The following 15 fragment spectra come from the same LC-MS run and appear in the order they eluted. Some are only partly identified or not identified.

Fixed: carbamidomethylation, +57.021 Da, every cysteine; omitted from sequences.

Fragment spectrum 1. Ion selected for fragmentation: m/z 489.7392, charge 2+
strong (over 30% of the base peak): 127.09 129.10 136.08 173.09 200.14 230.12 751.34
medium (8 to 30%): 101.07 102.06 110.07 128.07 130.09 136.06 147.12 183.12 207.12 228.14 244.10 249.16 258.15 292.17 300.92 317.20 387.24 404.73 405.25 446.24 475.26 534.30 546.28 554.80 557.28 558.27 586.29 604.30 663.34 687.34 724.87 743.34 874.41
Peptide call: NLM(ox)EAEQK - 99%
Elemental formula: C39H67N11O16S
Error: +15.4 ppm
Backbone bonds with an ion: 4 of 7
Order not fixed by the main ion series: N1-L2, A5-Q7
Fragment ions:
101.07 → imm(Q)
102.06 → imm(E)
129.10 → y1-H2O
130.09 → y1-NH3
147.12 → y1
200.14 → a2
228.14 → b2
258.15 → y2-NH3
475.26 → y4
586.29 → y5-H2O
604.30 → y5
687.34 → y6-CH4SO
751.34 → y6

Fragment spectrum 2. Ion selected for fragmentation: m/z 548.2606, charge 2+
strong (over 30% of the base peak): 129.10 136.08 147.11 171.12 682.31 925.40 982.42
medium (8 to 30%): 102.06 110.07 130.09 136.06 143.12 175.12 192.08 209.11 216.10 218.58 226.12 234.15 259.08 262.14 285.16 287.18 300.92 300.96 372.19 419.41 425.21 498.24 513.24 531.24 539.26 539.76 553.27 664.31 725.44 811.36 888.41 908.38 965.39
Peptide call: LGNEEQYDK - 99%
Elemental formula: C46H70N12O19
Error: +17.0 ppm
Backbone bonds with an ion: 8 of 8
Order not fixed by the main ion series: none
Fragment ions:
102.06 → imm(E)
129.10 → y1-H2O
130.09 → y1-NH3
136.08 → imm(Y)
143.12 → a2
147.11 → y1
171.12 → b2
262.14 → y2
285.16 → b3
425.21 → y3
539.26 → precursor-H2O++
539.76 → precursor-H2O++ isotope
553.27 → y4
682.31 → y5
811.36 → y6
908.38 → y7-NH3
925.40 → y7
965.39 → y8-NH3
982.42 → y8

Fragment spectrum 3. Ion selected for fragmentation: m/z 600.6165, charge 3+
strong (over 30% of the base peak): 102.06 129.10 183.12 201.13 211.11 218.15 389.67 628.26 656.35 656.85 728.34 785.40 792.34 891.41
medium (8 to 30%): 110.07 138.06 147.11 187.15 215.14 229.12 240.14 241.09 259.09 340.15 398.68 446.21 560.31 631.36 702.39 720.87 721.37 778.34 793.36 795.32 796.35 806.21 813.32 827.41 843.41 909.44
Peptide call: HPANM(ox)QTIVGSM(ox)NPDR - 60%; something else - 40%
Fragment ions:
110.07 → imm(H)
389.67 → b7-H2O++
398.68 → b7++
446.21 → y8++
728.34 → y7-CH4SO
778.34 → b7-H2O
792.34 → y7
796.35 → b7
827.41 → y8-CH4SO
891.41 → y8
909.44 → b8

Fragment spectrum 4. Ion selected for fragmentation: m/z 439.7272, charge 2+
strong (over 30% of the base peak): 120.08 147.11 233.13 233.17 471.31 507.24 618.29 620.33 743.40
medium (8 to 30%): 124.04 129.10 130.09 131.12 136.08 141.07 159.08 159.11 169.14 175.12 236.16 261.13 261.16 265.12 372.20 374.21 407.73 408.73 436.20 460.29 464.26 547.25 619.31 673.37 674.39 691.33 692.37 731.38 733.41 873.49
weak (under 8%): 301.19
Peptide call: M(ox)DGIEVAK - 85%; something else - 15%
Elemental formula: C36H63N9O14S
Error: +20.8 ppm
Backbone bonds with an ion: 2 of 7
Order not fixed by the main ion series: D2-A7
Fragment ions:
130.09 → y1-NH3
147.11 → y1
731.38 → y7

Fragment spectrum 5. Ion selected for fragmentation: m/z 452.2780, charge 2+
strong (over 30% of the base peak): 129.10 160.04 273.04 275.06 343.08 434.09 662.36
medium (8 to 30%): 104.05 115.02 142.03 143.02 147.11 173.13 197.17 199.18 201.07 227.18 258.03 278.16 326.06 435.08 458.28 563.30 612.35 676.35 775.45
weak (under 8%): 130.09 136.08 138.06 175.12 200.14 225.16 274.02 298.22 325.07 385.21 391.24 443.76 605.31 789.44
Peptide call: KIVGDIMK - 99%
Elemental formula: C40H74N10O11S
Error: +17.2 ppm
Backbone bonds with an ion: 6 of 7
Protein's organism: Carnobacterium divergens
Order not fixed by the main ion series: G4-D5
Fragment ions:
104.05 → imm(M)
129.10 → y1-H2O
130.09 → y1-NH3
147.11 → y1
225.16 → b2-NH3
278.16 → y2
391.24 → y3
443.76 → precursor-NH3++
563.30 → y5
662.36 → y6
775.45 → y7

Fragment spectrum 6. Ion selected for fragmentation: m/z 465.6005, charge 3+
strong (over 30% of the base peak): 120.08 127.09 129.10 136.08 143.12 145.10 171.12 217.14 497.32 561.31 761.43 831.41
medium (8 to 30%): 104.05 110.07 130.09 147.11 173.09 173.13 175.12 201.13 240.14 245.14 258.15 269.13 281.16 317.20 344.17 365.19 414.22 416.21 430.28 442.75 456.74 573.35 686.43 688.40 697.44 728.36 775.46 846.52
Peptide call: FGGSSLASATQLKK - 60%; something else - 40%
Fragment ions:
120.08 → imm(F)
130.09 → y1-NH3
147.11 → y1
775.46 → y7
846.52 → y8

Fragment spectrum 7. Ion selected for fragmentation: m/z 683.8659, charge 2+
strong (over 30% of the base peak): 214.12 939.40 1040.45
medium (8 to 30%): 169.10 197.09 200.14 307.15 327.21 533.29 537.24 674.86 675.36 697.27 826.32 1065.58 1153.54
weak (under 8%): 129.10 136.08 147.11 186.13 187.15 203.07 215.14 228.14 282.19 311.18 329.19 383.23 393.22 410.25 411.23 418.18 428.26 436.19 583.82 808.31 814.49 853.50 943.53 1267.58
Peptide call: QGTHEINLLEGR - 60%; something else - 40%
Fragment ions:
674.86 → precursor-H2O++
675.36 → precursor-NH3++
814.49 → y7
943.53 → y8

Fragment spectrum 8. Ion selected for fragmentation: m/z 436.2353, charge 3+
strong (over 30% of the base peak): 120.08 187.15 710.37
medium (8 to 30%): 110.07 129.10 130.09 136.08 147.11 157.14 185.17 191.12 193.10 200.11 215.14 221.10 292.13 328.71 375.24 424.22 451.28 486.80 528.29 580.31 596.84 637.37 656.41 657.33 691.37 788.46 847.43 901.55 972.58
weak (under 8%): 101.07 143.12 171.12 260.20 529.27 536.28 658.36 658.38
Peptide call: FAQIHPFQYR - 90%
Elemental formula: C63H87N17O14
Error: +17.0 ppm
Backbone bonds with an ion: 3 of 9
Protein's organism: Carnobacterium divergens
Order not fixed by the main ion series: A2-I4, P6-R10
Fragment ions:
110.07 → imm(H)
120.08 → imm(F)
136.08 → imm(Y)
191.12 → a2
424.22 → y6++
536.28 → y8-NH3++
580.31 → y9++
710.37 → y5
847.43 → y6

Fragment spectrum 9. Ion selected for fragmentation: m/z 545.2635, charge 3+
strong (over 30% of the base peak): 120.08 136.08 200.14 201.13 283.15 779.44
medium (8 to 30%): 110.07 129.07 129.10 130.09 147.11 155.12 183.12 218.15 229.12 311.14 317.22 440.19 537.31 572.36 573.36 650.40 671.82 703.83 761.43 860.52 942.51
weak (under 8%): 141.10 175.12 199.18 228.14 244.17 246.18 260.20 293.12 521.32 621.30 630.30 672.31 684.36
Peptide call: NIM(ox)EDEDHLNFLK - 90%
Elemental formula: C70H108N18O25S
Error: +14.2 ppm
Backbone bonds with an ion: 5 of 12
Protein's organism: Carnobacterium divergens
Order not fixed by the main ion series: N1-I2, E4-L9, N10-F11
Fragment ions:
110.07 → imm(H)
120.08 → imm(F)
129.10 → y1-H2O
130.09 → y1-NH3
147.11 → y1
200.14 → a2
228.14 → b2
260.20 → y2
521.32 → y4
621.30 → y10-H2O++
630.30 → y10++
671.82 → y11-CH4SO++
703.83 → y11++
Probably mixed in: FYELGYVAK [z=2] - y2 218.15, b2 311.14, y3 317.22, b3 440.19, y5 537.31, y6 650.40, y7 779.44, y8 942.51

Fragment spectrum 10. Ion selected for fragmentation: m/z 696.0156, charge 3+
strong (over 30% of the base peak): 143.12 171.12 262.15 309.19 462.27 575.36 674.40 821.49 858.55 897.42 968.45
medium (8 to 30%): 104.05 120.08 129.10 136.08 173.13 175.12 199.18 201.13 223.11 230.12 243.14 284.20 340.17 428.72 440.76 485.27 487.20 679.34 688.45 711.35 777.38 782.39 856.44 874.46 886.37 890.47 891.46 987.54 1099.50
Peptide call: ERYPNLTLMADANSAYTR - 90%
Elemental formula: C89H140N26O30S
Error: +14.4 ppm
Backbone bonds with an ion: 7 of 17
Protein's organism: Carnobacterium divergens
Order not fixed by the main ion series: E1-T7, N13-T17
Fragment ions:
104.05 → imm(M)
136.08 → imm(Y)
175.12 → y1
428.72 → b7-H2O++
485.27 → b8-H2O++
679.34 → b12-H2O++
711.35 → y6
782.39 → y7
856.44 → b7-H2O
874.46 → b7
897.42 → y8
968.45 → y9
987.54 → b8
1099.50 → y10

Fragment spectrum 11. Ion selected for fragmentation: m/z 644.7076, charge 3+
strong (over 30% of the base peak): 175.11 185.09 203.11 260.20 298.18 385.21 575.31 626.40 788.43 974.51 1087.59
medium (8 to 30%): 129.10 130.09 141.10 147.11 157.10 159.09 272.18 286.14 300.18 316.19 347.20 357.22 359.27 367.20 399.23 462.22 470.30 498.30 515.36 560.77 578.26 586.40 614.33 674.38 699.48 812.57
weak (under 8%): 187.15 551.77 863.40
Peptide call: (pyro)-QESIHIGDKEIIINLVK - 90%
Elemental formula: C87H146N22O27
Error: +14.6 ppm
Backbone bonds with an ion: 7 of 16
Protein's organism: Carnobacterium divergens
Order not fixed by the main ion series: Q1-H5, I6-D8, K9-E10, I13-N14, L15-V16
Fragment ions:
129.10 → y1-H2O
130.09 → y1-NH3
147.11 → y1
359.27 → y3
551.77 → b10-H2O++
560.77 → b10++
578.26 → b5
586.40 → y5
699.48 → y6
812.57 → y7
863.40 → b8
Probably mixed in: TTLWNVLDAEK [z=2] - b2 203.11, b3 316.19, y3 347.20, y4 462.22, y5 575.31, y6 674.38, y7 788.43, y8 974.51, y9 1087.59

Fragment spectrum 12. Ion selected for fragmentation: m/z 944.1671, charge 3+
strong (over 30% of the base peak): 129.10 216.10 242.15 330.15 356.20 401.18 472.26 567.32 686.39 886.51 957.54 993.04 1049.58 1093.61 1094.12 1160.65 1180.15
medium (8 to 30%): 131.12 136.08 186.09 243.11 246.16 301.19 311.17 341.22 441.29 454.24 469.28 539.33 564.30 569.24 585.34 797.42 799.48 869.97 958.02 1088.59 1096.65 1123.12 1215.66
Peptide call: TNNAANFLAGYYELKPSM(ox)TLNQIIK - 90%
Elemental formula: C127H200N32O39S
Error: +15.0 ppm
Backbone bonds with an ion: 8 of 24
Protein's organism: Carnobacterium divergens
Order not fixed by the main ion series: T1-N2, A9-K15, P16-K25
Fragment ions:
129.10 → y1-H2O
136.08 → imm(Y)
216.10 → b2
242.15 → LAG internal
330.15 → b3
356.20 → LNQ internal
401.18 → b4
469.28 → LNQI internal
569.24 → b6-NH3
993.04 → y17++
1049.58 → y18++
1096.65 → y10-CH4SO
1123.12 → y19++
1160.65 → y10
1180.15 → y20++
1215.66 → y21++

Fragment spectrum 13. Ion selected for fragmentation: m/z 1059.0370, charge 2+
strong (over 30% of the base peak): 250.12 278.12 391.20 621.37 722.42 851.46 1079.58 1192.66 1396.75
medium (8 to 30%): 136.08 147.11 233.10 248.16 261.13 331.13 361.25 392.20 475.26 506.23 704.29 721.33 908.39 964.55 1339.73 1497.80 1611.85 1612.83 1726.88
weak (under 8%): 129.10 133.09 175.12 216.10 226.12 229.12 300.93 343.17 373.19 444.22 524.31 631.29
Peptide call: NYLDNTGFIDIETPYLTK - 99%
Elemental formula: C97H145N21O32
Error: +10.9 ppm
Backbone bonds with an ion: 16 of 17
Protein's organism: Carnobacterium divergens
Order not fixed by the main ion series: N1-Y2
Fragment ions:
129.10 → y1-H2O
136.08 → imm(Y)
147.11 → y1
216.10 → NT internal
229.12 → LD internal
248.16 → y2
250.12 → a2
261.13 → PY internal
278.12 → b2
331.13 → DNT internal
343.17 → LDN internal
361.25 → y3
373.19 → b3-H2O
391.20 → b3
444.22 → LDNT internal
475.26 → TPYL internal
506.23 → b4
524.31 → y4
621.37 → y5
704.29 → b6-NH3
721.33 → b6
722.42 → y6
851.46 → y7
908.39 → b8-NH3
964.55 → y8
1079.58 → y9
1192.66 → y10
1339.73 → y11
1396.75 → y12
1497.80 → y13
1611.85 → y14
1726.88 → y15

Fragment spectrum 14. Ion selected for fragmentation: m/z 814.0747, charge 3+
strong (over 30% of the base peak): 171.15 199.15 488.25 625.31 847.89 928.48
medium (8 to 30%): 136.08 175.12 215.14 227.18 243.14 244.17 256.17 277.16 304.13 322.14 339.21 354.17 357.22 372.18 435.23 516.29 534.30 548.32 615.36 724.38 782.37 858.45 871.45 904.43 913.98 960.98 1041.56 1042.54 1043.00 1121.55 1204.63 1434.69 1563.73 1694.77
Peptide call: VVGTYLIMEDDYLGFVHPSER - 99%
Elemental formula: C111H166N26O34S
Error: +9.9 ppm
Backbone bonds with an ion: 16 of 20
Protein's organism: Carnobacterium divergens
Order not fixed by the main ion series: P18-E20
Fragment ions:
136.08 → imm(Y)
171.15 → a2
175.12 → y1
199.15 → b2
227.18 → LI internal
256.17 → b3
277.16 → YL internal
304.13 → GTY-H2O internal
322.14 → GTY internal
339.21 → b4-H2O
357.22 → b4
435.23 → GTYL internal
488.25 → y4
615.36 → b6-H2O
625.31 → y5
724.38 → y6
782.37 → y13++
847.89 → y14++
871.45 → y7
904.43 → y15++
928.48 → y8
960.98 → y16++
1041.56 → y9
1121.55 → y19++
1204.63 → y10
1434.69 → y12
1563.73 → y13
1694.77 → y14

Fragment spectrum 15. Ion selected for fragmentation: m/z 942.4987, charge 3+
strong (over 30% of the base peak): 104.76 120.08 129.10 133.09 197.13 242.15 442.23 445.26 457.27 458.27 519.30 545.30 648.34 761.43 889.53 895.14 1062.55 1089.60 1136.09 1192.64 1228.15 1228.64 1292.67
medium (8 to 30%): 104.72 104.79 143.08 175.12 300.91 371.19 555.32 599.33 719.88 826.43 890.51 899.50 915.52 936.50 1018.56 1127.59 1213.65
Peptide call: AAVEALFGRPDFISFDAEKLEGSLSR - 99%
Elemental formula: C127H197N33O40
Error: +12.3 ppm
Backbone bonds with an ion: 16 of 25
Protein's organism: Carnobacterium divergens
Order not fixed by the main ion series: G8-R9, P10-D11, F12-I13, S14-D16, G22-S25
Fragment ions:
120.08 → imm(F)
143.08 → b2
175.12 → y1
242.15 → b3
371.19 → b4
442.23 → b5
445.26 → y8++
519.30 → y5
545.30 → y10++
555.32 → b6
648.34 → y6
719.88 → y13++
761.43 → y7
889.53 → y8
895.14 → y24+++
915.52 → b9
936.50 → precursor-H2O+++
1018.56 → y9
1062.55 → y19++
1089.60 → y10
1127.59 → b11
1136.09 → y20++
1192.64 → y21++
1228.15 → y22++
1292.67 → y23++

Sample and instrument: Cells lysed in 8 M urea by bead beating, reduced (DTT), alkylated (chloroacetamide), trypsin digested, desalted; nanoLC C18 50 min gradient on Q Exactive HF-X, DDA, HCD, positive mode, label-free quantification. Recorded for this sample: material: bacterial cells; medium: meat simulation medium; time: exponential growth phase. The peptides result from digestion with trypsin. Tandem mass spectra were obtained on Q Exactive HF-X by means of HCD fragmentation.